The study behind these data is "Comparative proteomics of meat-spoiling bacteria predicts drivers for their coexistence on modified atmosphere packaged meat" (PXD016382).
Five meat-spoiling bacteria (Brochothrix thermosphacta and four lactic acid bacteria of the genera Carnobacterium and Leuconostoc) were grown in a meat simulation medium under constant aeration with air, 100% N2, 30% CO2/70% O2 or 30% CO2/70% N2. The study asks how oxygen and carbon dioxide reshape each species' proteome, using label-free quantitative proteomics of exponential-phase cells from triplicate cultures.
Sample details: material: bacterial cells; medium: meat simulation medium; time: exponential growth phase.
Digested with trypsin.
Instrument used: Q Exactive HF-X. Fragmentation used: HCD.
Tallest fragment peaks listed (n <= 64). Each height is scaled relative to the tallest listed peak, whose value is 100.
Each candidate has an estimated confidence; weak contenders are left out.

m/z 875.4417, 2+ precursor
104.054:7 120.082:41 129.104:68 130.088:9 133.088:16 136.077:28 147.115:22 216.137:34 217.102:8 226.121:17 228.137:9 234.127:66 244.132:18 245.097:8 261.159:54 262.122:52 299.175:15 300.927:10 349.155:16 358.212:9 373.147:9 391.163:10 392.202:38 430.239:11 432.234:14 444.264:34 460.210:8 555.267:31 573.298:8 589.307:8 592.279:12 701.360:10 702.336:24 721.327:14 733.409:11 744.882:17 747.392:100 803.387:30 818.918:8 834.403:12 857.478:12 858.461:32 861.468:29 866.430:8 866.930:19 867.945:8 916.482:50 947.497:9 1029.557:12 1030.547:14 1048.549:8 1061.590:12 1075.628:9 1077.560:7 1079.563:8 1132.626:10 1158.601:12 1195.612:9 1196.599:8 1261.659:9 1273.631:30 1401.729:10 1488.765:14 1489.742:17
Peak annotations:
y1	147.12
y2	261.16
y3	392.20
y4	555.27
y5	702.34
y6	803.39
y8	1029.56
y9	1158.60
y10	1273.63
y11	1401.73
y11^2	701.36
y12	1488.77
y12^2	744.88
b2	262.12
b3	349.16
b5	592.28
b6	721.33
b7	834.40
b8	947.50
b9	1048.55
b10	1195.61
y1-H2O	129.10
y1-NH3	130.09
y2-NH3	244.13
b2-NH3	245.10
b10-H2O^2	589.31
a2	234.13
p-H2O^2	866.43
p-NH3^2	866.93
int. SK	216.14
int. SKDE	460.21
imm M	104.05
imm F	120.08
imm Y	136.08
Sequence: NFSKDEILTFYMNK
ID confidence: confident
PTMs: none
Chemical formula: C80H120N18O24S
Mass error: +14.0 ppm
Explained intensity: 60%
Measured neutral mass: 1748.869 Da
Order not shown by the fragments: N1-F2